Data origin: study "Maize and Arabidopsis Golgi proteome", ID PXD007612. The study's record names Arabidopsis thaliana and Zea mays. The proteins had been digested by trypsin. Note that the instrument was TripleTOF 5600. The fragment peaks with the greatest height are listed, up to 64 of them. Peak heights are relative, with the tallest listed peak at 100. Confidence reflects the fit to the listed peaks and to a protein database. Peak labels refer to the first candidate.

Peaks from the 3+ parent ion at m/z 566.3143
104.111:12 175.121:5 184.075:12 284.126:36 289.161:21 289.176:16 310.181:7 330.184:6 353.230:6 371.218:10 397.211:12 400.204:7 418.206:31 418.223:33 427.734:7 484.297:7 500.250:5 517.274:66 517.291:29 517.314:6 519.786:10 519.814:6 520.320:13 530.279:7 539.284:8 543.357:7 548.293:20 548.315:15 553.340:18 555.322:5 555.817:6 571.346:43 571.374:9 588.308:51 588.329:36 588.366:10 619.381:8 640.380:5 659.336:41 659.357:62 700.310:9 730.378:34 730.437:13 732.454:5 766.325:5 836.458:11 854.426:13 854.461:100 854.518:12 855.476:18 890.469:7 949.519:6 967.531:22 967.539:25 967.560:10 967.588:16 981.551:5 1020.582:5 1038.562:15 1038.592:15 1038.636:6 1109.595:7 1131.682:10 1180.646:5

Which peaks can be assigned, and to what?
175.12 y1 +R, 289.16 y3 +GG, 418.21 y4 +E, 517.27 y5 +V, 588.31 y6 +A, 659.36 y7 +A, 330.18 y7 2+, 730.38 y8 +A, 371.22 b3 +KLE, 571.35 b5 +SL, 854.46 b8 +PAD, 427.73 b8 2+, 967.54 b9 +L, 1038.59 b10 +A, 519.79 b10 2+, 1109.60 b11 +A, 555.32 b11 2+, 1180.65 b12 +A, 640.38 b13 2+ +V, 400.20 y4-H2O, 500.25 y5-NH3, 353.23 b3-H2O, 553.34 b5-H2O, 836.46 b8-H2O, 949.52 b9-H2O, 1020.58 b10-H2O, 543.36 a5, 284.13 int PAD, 397.21 int LPAD, 539.28 int PADLAA, 555.82 b11 2+ isotope, 855.48 b8 isotope

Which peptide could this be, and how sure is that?
KLESLPADLAAAVEGGR (very high)